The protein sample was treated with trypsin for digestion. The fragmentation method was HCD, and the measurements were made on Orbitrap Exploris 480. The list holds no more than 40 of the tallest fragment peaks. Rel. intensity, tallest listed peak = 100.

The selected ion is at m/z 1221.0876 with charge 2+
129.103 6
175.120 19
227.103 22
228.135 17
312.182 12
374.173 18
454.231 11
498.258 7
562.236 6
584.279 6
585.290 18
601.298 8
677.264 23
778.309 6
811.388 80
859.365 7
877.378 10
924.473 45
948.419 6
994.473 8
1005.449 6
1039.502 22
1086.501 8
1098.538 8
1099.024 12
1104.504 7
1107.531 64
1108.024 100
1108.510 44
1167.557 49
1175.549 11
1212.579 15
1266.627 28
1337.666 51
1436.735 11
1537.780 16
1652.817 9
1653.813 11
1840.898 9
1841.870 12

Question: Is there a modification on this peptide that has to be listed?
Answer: No reportable modification.

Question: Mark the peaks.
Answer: 175.120 y1 +R, 312.182 y2 +H, 498.258 y3 +W, 585.290 y4 +S, 811.388 y6 +PE, 924.473 y7 +L, 1039.502 y8 +D, 1167.557 y9 +Q, 1266.627 y10 +V, 1337.666 y11 +A, 1436.735 y12 +V, 1537.780 y13 +T, 1652.817 y14 +D, 994.473 y17(2+) +FGM, 1107.531 y19(2+) +PE, 228.135 b2 +IN, 454.231 b4 +PE, 601.298 b5 +F, 1005.449 b9, 1104.504 b10 +V, 1175.549 b11 +A, 584.279 b5-NH3, 1086.501 b10-H2O, 1212.579 p-NH3(2+), 227.103 int(PE), 374.173 int(PEF), 562.236 int(PEFGM), 677.264 int(PEFGMD), 1108.024 y19(2+)+i, 1653.813 y14+i

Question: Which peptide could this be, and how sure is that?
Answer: INPEFGMDTVAVQDLPESWHR - near certain, 99%

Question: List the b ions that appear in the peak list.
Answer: b2, b4, b5, b9, b10 and b11.

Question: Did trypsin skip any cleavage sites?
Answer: None were missed.